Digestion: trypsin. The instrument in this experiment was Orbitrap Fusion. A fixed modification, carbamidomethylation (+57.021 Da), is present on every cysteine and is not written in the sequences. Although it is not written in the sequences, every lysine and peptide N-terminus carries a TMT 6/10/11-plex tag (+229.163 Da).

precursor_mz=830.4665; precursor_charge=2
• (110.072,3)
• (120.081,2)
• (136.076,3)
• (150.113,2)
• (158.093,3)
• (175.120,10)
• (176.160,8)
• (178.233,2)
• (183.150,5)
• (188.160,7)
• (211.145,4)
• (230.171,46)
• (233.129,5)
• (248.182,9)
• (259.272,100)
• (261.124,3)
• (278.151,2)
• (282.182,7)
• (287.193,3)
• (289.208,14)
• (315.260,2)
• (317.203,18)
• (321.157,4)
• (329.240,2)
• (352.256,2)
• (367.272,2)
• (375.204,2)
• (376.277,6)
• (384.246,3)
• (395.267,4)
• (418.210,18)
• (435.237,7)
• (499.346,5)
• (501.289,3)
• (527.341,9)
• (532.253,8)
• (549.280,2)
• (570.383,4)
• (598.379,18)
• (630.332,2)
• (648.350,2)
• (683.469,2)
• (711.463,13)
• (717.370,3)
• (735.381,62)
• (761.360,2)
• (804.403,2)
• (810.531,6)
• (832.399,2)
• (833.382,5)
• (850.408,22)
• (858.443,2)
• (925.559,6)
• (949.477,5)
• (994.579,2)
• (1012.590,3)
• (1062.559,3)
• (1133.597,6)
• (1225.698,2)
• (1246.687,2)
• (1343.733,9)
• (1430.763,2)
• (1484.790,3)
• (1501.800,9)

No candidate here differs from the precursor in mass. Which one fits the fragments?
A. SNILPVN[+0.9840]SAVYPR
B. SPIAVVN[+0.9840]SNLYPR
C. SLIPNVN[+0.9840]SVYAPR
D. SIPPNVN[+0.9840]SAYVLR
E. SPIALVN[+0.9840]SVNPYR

SPIALVN[+0.9840]SVNPYR (E).

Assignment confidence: confident, 99%
Matched peaks: 136.076 imm(Y), 158.093 y1-17, 175.120 y1, 183.150 int(PI-28), 211.145 int(PI), 230.171 cleaved tag, 233.129 int(PY-28), 261.124 int(PY), 282.182 int(PIA), 289.208 a1, 317.203 b1, 321.157 y2-17, 395.267 int(PIAL), 418.210 y3-17, 435.237 y3, 499.346 a3, 527.341 b3, 532.253 y4-17, 549.280 y4, 570.383 a4, 598.379 b4, 648.350 y5, 683.469 a5, 711.463 b5, 717.370 y6-18, 735.381 y6, 810.531 b6, 832.399 y7-18, 833.382 y7-17, 850.408 y7, 925.559 b7, 949.477 y8, 994.579 b8-18, 1012.590 b8, 1062.559 y9, 1133.597 y10, 1225.698 b10, 1246.687 y11, 1343.733 y12